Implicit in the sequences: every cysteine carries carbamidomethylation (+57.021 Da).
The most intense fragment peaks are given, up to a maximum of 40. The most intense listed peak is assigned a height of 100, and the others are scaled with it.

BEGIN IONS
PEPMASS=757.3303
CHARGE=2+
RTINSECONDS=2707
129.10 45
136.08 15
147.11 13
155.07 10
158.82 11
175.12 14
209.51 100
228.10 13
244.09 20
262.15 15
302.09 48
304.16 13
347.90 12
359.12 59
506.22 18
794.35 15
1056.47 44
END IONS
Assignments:
m/z 175.12: y1 +R
m/z 262.15: y2 +S
m/z 794.35: y7
m/z 1056.47: y9 +YV
m/z 244.09: b2 +DQ
m/z 359.12: b3 +D
m/z 506.22: QDVY internal
m/z 136.08: imm. Y
Best candidate: DQDVYVM(+15.99)NVGDSR
Posterior probability: 99%
Modifications: oxidation on M7 | Chemical formula: C61H96N18O25S | Precursor error: -3.6 ppm | Bonds covered: 6 of 12 | Observed mass: 1512.646 Da | Order taken from the database: D1-Q2, Y5-V6, M7-D11

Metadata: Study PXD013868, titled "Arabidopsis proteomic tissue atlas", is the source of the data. Species: Arabidopsis thaliana. Sample conditions: strain: Columbia-0; genotype: wild type. Proteins were subjected to digestion with trypsin. The instrument in this experiment was Q Exactive HF; ions were fragmented by HCD.